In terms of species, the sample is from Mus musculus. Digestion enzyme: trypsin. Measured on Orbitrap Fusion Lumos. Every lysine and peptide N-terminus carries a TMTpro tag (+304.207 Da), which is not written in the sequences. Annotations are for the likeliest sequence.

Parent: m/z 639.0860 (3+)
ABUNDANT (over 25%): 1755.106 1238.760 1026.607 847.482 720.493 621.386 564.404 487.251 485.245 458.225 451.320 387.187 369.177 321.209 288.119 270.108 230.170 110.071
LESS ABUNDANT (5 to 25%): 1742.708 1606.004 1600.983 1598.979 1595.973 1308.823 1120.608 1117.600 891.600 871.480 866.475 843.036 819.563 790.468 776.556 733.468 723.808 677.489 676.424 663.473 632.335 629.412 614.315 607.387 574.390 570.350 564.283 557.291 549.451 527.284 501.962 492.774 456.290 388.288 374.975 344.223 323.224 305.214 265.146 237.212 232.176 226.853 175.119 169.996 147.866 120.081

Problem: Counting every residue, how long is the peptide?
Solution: 9 residues.

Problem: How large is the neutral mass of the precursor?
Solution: 1914.236 Da, from (m/z − 1.00728) × 3.

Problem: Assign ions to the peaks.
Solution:
  451.320 y1 +K
  564.404 y2 +L
  677.489 y3 +L
  776.556 y4 +V
  456.290 b3(2+) +SSK
  1026.607 b4 +D
  570.350 b5(2+) +I
  1238.760 b6 +V
  676.424 b7(2+) +L
  305.214 whole tag

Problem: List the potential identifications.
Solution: SSKDIVLLK (0.99)

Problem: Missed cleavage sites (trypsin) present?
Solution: Total missed: 1 (after K3).

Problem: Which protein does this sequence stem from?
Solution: Cubilin (Cubn, Q9JLB4), residues 1250 to 1258.

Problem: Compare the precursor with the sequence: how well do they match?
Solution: Expected m/z 639.0851; deviation +1.4 ppm.

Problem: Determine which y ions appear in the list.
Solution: y1, y2, y3 and y4.